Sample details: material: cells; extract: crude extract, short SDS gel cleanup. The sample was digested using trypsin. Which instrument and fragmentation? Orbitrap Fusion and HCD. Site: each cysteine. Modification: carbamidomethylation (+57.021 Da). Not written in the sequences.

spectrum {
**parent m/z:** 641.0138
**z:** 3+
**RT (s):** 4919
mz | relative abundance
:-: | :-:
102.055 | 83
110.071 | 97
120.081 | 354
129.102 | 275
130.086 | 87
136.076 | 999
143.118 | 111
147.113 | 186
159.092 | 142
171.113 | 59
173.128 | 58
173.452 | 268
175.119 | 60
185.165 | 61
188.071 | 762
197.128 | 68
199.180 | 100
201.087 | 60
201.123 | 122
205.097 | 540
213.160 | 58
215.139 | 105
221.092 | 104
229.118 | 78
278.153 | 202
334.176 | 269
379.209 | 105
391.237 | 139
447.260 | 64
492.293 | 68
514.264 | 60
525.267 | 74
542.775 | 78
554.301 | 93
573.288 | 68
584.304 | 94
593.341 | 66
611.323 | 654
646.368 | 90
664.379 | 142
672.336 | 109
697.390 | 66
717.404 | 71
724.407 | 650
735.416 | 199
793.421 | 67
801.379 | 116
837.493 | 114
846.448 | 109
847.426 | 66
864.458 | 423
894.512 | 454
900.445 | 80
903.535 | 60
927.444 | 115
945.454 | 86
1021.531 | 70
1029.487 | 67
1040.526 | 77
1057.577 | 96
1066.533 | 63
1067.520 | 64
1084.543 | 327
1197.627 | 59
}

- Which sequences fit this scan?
  QLHLTAAEYGILGYLMK
Reliability: very strong

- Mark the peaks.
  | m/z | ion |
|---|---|
| 102.055 | imm E |
| 110.071 | imm H |
| 129.102 | y1-H2O+ |
| 130.086 | y1-NH3+ |
| 136.076 | imm Y |
| 143.118 | internal-GI-CO |
| 147.113 | y1+ |
| 171.113 | internal-GI |
| 197.128 | internal-LT-H2O |
| 201.087 | internal-AE |
| 215.139 | internal-LT |
| 221.092 | internal-YG |
| 278.153 | y2+ |
| 334.176 | internal-YGI |
| 379.209 | b3+ |
| 391.237 | y3+ |
| 447.260 | internal-YGIL |
| 492.293 | b4+ |
| 514.264 | b9++ |
| 542.775 | b10++ |
| 554.301 | y4+ |
| 593.341 | b5+ |
| 611.323 | y5+ |
| 646.368 | b6-H2O+ |
| 664.379 | b6+ |
| 717.404 | b7-H2O+ |
| 724.407 | y6+ |
| 735.416 | b7+ |
| 837.493 | y7+ |
| 846.448 | b8-H2O+ |
| 847.426 | b8-NH3+ |
| 864.458 | b8+ |
| 894.512 | y8+ |
| 1057.577 | y9+ |
| 1066.533 | b10-H2O+ |
| 1067.520 | b10-NH3+ |
| 1084.543 | b10+ |
| 1197.627 | b11+ |